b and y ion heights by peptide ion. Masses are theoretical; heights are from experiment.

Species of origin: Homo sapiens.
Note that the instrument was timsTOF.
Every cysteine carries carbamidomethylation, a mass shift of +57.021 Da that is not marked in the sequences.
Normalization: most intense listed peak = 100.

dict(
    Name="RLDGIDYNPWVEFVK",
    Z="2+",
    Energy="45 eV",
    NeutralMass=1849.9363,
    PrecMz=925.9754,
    peaks=[(385.219,66,"b3"),(393.250,100,"y3"),(555.325,60,"b5"),(621.361,89,"y5"),(670.352,72,"b6"),(833.415,55,"b7"),(904.493,61,"y7"),(947.458,88,"b8"),(1018.536,64,"y8"),(1181.599,34,"y9"),(1329.659,47,"b11")]
)

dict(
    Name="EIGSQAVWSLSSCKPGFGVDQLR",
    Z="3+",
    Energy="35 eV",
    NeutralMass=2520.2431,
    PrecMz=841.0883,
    peaks=[(243.134,53,"b2"),(300.155,52,"b3"),(515.246,33,"b5"),(586.283,37,"b6"),(630.357,47,"y5"),(682.343,69,"y12(2+)"),(685.352,44,"b7"),(687.378,30,"y6"),(725.859,33,"y13(2+)"),(825.917,81,"y15(2+)"),(891.468,7,"y8"),(918.957,100,"y16(2+)"),(958.463,36,"b9"),(968.491,58,"y17(2+)"),(988.521,45,"y9"),(1004.009,96,"y18(2+)"),(1068.039,39,"y19(2+)"),(1140.066,32,"y21(2+)"),(1196.608,75,"y22(2+)")]
)

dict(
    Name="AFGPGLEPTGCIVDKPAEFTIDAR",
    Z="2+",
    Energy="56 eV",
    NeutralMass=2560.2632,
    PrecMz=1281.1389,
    peaks=[(575.315,26,"y5"),(672.335,73,"b7"),(722.383,87,"y6"),(870.436,76,"b9"),(927.457,24,"b10"),(1019.516,100,"y9"),(1087.488,42,"b11"),(1147.611,56,"y10"),(1262.638,48,"y11")]
)

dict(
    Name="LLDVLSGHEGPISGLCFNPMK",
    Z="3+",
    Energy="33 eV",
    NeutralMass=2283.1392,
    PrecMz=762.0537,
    peaks=[(227.175,31,"b2"),(342.202,100,"b3"),(375.206,24,"y3"),(441.271,33,"b4"),(455.220,3,"y7(2+)"),(489.249,30,"y4"),(511.269,29,"b10(2+)"),(527.246,34,"y9(2+)"),(554.355,22,"b5"),(559.796,30,"b11(2+)"),(616.338,10,"b12(2+)"),(636.317,20,"y5"),(641.387,11,"b6"),(688.364,36,"b14(2+)"),(793.876,32,"y14(2+)"),(796.348,41,"y6"),(822.387,20,"y15(2+)"),(824.922,55,"b16(2+)"),(865.903,57,"y16(2+)"),(909.432,20,"y7"),(922.445,49,"y17(2+)"),(966.454,41,"y8"),(971.979,22,"y18(2+)"),(1021.531,44,"b10"),(1029.493,75,"y19(2+)"),(1053.486,30,"y9"),(1086.035,38,"y20(2+)"),(1118.584,3,"b11"),(1166.570,5,"y10"),(1231.668,11,"b12"),(1320.644,10,"y12"),(1375.722,19,"b14")]
)

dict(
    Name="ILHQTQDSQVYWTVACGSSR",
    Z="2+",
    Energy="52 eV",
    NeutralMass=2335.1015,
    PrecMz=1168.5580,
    peaks=[(364.234,54,"b3"),(492.293,35,"b4"),(566.235,45,"y5"),(593.341,100,"b5"),(637.272,79,"y6"),(721.399,40,"b6"),(836.426,28,"b7"),(837.388,50,"y8"),(1023.468,50,"y9"),(1150.585,38,"b10"),(1186.531,46,"y10")]
)

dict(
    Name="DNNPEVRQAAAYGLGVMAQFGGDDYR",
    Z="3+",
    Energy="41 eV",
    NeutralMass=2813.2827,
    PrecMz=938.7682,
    peaks=[(568.236,56,"y4"),(570.215,54,"b5"),(625.258,70,"y5"),(824.875,88,"y15(2+)"),(953.444,100,"b8"),(1073.510,76,"y20(2+)"),(1123.045,89,"y21(2+)"),(1124.034,53,"b22(2+)"),(1187.566,100,"y22(2+)")]
)

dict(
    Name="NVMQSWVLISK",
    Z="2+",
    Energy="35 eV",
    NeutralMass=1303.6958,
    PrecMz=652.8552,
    peaks=[(214.119,63,"b2"),(345.159,100,"b3"),(347.229,39,"y3"),(460.313,24,"y4"),(473.218,18,"b4"),(559.381,39,"y5"),(745.461,30,"y6"),(746.329,27,"b6"),(832.493,53,"y7"),(845.397,30,"b7"),(960.551,26,"y8"),(1091.592,32,"y9")]
)

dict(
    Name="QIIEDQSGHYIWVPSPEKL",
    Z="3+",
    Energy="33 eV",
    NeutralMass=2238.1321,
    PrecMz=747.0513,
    peaks=[(242.150,92,"b2"),(486.292,46,"y4"),(573.324,66,"y5"),(670.377,70,"y6"),(769.445,32,"y7"),(877.431,94,"b15(2+)"),(878.439,74,"y15(2+)"),(942.960,100,"y16(2+)"),(955.525,48,"y8"),(999.502,59,"y17(2+)")]
)

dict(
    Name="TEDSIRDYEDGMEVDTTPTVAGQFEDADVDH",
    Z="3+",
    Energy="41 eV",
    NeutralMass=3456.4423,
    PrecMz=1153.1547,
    peaks=[(271.104,72,"y2"),(346.124,40,"b3"),(485.199,49,"y4"),(538.220,34,"y9(2+)"),(546.241,53,"b5"),(556.236,79,"y5"),(641.265,38,"b11(2+)"),(651.784,37,"y12(2+)"),(671.263,53,"y6"),(702.342,18,"b6"),(750.834,100,"y14(2+)"),(771.307,38,"b13(2+)"),(800.306,45,"y7"),(801.358,47,"y15(2+)"),(817.369,27,"b7"),(820.841,20,"b14(2+)"),(851.881,10,"y16(2+)"),(878.354,37,"b15(2+)"),(909.395,62,"y17(2+)"),(928.878,37,"b16(2+)"),(947.374,24,"y8"),(958.929,38,"y18(2+)"),(979.402,51,"b17(2+)"),(980.432,4,"b8"),(1023.450,32,"y19(2+)"),(1027.928,18,"b18(2+)"),(1075.433,18,"y9"),(1078.452,18,"b19(2+)"),(1088.971,31,"y20(2+)"),(1109.475,4,"b9"),(1127.986,76,"b20(2+)"),(1132.454,22,"y10"),(1163.505,61,"b21(2+)"),(1174.995,21,"y22(2+)"),(1203.491,23,"y11"),(1224.501,18,"b10"),(1239.516,44,"y23(2+)"),(1256.045,40,"b23(2+)"),(1302.560,22,"y12"),(1329.579,39,"b24(2+)"),(1394.101,17,"b25(2+)"),(1412.563,12,"b12"),(1456.612,23,"y26(2+)"),(1500.660,19,"y14")]
)

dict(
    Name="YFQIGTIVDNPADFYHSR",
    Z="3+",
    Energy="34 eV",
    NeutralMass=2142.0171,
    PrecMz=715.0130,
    peaks=[(175.119,4,"y1"),(262.151,24,"y2"),(311.139,21,"b2"),(399.210,15,"y3"),(412.688,24,"y6(2+)"),(439.198,100,"b3"),(448.206,22,"y7(2+)"),(496.733,24,"y8(2+)"),(552.282,14,"b4"),(553.754,15,"y9(2+)"),(562.273,25,"y4"),(609.303,15,"b5"),(611.268,28,"y10(2+)"),(660.802,31,"y11(2+)"),(709.342,33,"y5"),(710.351,21,"b6"),(717.344,28,"y12(2+)"),(767.868,19,"y13(2+)"),(796.379,90,"y14(2+)"),(823.435,30,"b7"),(824.369,25,"y6"),(852.921,13,"y15(2+)"),(895.406,15,"y7"),(916.950,29,"y16(2+)"),(990.484,15,"y17(2+)"),(992.458,36,"y8"),(1106.501,5,"y9"),(1151.573,2,"b10"),(1221.528,16,"y10"),(1320.597,22,"y11"),(1591.750,13,"y14")]
)